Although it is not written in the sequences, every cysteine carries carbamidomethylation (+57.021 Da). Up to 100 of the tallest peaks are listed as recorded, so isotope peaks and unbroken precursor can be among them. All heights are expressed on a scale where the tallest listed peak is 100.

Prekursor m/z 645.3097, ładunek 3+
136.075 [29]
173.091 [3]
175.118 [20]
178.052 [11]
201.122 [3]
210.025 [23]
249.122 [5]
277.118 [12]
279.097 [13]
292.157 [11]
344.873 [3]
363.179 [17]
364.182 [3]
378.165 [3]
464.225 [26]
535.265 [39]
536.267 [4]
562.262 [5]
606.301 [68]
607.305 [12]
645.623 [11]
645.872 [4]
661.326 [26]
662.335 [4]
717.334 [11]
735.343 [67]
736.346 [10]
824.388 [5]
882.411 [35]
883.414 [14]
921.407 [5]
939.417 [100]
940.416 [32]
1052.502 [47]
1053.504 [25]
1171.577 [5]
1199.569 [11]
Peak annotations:
ion	m/z
y1	175.118
y3	363.179
y4	464.225
y5	535.265
y6	606.301
y7	735.343
y8	882.411
b4	562.262
b5	661.326
b6	824.388
b7	939.417
b8	1052.502
b9	1199.569
y7-18	717.334
b7-18	921.407
a9	1171.577
internal AT	173.091
internal EF-28	249.122
internal EF	277.118
internal YD	279.097
internal VYD	378.165
Imm-Y	136.075
y3 isotope	364.182
y5 isotope	536.267
y6 isotope	607.305
b5 isotope	662.335
y7 isotope	736.346
y8 isotope	883.414
b7 isotope	940.416
b8 isotope	1053.504
Leading candidate: EREFVYDLFEAATGMR
Estimated confidence: 99%
Modifications: none
Molecular formula: C86H128N22O27S
Calculated monoisotopic mass: 1932.9040 Da
Mass error: +1.7 ppm
Explained intensity: 91%
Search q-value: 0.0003
Protein: NAD(P)H-quinone oxidoreductase subunit H, chloroplastic (ndhH, P56753)
Taxon: Arabidopsis thaliana
Neutral mass: 1932.907 Da

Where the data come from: The sample originates from Arabidopsis thaliana. Sample details: material: seedlings; genotype: 35S:GFP-BPM6 overexpression; extract: co-immunoprecipitation. Enzymatic digestion was performed using trypsin. Acquired on Q Exactive.